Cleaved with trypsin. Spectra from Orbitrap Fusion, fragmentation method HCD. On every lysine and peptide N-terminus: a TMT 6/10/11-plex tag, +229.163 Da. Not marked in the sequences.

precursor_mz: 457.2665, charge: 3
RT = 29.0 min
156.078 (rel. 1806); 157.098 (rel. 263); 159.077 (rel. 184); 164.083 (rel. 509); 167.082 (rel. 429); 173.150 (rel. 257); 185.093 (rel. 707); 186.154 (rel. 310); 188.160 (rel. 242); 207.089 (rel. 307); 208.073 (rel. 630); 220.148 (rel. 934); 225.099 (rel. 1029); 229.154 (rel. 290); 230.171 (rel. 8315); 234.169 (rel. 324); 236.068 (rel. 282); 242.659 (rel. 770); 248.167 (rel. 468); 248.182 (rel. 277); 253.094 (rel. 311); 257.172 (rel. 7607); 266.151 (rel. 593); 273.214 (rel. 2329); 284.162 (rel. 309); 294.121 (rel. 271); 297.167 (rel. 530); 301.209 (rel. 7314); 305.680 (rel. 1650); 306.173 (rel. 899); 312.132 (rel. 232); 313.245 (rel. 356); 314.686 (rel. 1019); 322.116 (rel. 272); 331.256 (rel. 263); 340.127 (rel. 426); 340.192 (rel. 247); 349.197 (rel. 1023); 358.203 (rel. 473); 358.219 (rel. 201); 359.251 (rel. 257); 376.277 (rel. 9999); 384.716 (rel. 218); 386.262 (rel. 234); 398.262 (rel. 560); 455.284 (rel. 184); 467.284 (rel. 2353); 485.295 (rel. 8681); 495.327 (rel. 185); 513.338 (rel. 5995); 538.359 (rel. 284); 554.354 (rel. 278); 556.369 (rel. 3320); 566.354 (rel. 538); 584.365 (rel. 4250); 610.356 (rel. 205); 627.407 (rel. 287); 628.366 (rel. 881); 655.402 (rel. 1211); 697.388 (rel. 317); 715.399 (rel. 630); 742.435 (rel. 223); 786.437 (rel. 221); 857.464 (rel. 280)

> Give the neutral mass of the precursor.
The calculation (m/z − 1.00728) × 3 returns 1368.778 Da.

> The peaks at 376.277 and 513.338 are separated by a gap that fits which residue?
Between the peaks lies a gap of 137.061, matching histidine (H), for which the residue mass is 137.059.

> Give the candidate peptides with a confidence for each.
APSVASDHK
Assignment confidence: 0.99

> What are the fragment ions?
157.10 is PS-CO internal, 159.08 is AS internal, 167.08 is PS-H2O internal, 185.09 is PS internal, 225.10 is DH-CO internal, 230.17 is intact tag, 253.09 is DH internal, 257.17 is y2(2+), 266.15 is PSV-H2O internal, 273.21 is a1, 284.16 is PSV internal, 301.21 is b1, 305.68 is y3-H2O(2+), 306.17 is y3-NH3(2+), 314.69 is y3(2+), 322.12 is SDH-H2O internal, 340.13 is SDH internal, 349.20 is y4-H2O(2+), 358.20 is y4(2+), 359.25 is y1-NH3, 376.28 is y1, 384.72 is y5-H2O(2+), 398.26 is b2, 467.28 is b3-H2O, 485.30 is b3, 495.33 is y2-H2O, 513.34 is y2, 556.37 is a4, 566.35 is b4-H2O, 584.37 is b4, 610.36 is y3-H2O, 627.41 is a5, 628.37 is y3, 655.40 is b5, 697.39 is y4-H2O, 715.40 is y4, 742.44 is b6, 786.44 is y5, 857.46 is b7

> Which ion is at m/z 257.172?
What appears at m/z 257.172 is y2(2+), namely the last 2 residues (HK), charge 2+.